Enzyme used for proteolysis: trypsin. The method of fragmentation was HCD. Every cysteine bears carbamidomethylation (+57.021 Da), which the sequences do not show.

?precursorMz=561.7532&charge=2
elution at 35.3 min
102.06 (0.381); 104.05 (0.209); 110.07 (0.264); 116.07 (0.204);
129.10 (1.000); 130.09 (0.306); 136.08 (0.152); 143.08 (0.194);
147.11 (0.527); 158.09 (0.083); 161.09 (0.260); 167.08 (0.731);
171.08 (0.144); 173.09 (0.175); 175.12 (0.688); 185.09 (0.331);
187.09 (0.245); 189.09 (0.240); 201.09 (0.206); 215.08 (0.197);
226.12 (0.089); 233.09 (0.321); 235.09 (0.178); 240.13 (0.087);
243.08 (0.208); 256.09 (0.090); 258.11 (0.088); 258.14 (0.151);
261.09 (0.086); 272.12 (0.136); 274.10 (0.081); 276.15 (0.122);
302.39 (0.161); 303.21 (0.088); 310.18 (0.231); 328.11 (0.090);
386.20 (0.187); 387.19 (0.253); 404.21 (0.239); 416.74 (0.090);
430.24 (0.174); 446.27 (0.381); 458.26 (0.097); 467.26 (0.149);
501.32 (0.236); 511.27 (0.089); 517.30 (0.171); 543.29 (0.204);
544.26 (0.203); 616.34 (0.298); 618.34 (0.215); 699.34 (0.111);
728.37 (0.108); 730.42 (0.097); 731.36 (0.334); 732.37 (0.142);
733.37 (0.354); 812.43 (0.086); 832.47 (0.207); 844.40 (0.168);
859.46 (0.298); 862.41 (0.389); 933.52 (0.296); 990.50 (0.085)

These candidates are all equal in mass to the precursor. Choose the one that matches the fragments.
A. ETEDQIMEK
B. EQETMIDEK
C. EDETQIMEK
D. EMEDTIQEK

D, which is EMEDTIQEK. Ion matches (b and y): 2 for A, 3 for B, 2 for C and 8 for D.

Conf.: 0.99
Fragment annotation: a(1)+ at 102.06, imm. M at 104.05, y(1)-H2O+ at 129.10, y(1)-NH3+ at 130.09, y(1)+ at 147.11, a(2)+ at 233.09, b(2)-H2O+ at 243.08, y(2)-H2O+ at 258.14, b(2)+ at 261.09, y(2)+ at 276.15, y(3)-H2O+ at 386.20, y(3)-NH3+ at 387.19, y(3)+ at 404.21, y(4)+ at 517.30, y(5)+ at 618.34, y(6)+ at 733.37, y(7)-H2O+ at 844.40, y(7)+ at 862.41